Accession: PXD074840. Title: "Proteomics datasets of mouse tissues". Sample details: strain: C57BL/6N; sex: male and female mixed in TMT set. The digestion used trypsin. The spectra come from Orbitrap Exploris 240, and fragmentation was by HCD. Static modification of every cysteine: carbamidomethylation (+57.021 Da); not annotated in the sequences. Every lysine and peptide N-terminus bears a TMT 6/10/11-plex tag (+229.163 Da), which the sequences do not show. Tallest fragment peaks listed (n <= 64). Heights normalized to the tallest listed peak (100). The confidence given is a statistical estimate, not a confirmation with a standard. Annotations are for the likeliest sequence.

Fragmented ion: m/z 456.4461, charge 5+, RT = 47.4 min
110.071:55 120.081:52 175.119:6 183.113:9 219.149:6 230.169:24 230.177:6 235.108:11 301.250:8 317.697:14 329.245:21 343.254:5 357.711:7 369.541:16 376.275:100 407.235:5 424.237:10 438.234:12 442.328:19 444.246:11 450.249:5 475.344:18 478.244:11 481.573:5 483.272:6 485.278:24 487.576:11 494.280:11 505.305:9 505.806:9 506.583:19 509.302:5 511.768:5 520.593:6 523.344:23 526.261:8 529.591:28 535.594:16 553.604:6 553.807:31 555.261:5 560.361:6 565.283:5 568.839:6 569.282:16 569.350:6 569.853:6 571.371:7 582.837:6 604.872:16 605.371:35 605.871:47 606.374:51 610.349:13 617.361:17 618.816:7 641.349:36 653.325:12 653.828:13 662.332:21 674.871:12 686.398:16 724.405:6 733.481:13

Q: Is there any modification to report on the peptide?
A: Modifications to report: none.

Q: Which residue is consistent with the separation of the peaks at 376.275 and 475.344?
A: A difference of 99.069 is observed; it matches valine (V), residue mass 99.068.

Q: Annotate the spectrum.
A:
Imm-H 110.071
Imm-F 120.081
whole tag 230.169
y1 376.275
b5(2+) 438.234
y2 475.344
b10(3+) 487.576
b2 494.280
b11(3+) 506.583
b6(2+) 511.768
b12(3+) 535.594
b7(2+) 569.282
b8(2+) 618.816
b3 641.349
b9-18(2+) 653.325
b9-18(2+) M+1 653.828
b9(2+) 662.332

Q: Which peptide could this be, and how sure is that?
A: TYFPHFDVSHGSAQVK
How sure: very strong

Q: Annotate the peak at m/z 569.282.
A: The ion b7(2+) gives the peak at m/z 569.282; it corresponds to the first 7 residues (TYFPHFD), charge 2+.

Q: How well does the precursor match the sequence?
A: Since the calculated m/z is 456.4462, the error works out to -0.3 ppm.

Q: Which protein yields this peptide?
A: Hemoglobin subunit alpha (Hba, P01942), residues 42 to 57; the same sequence is also encoded elsewhere (other genes: 8).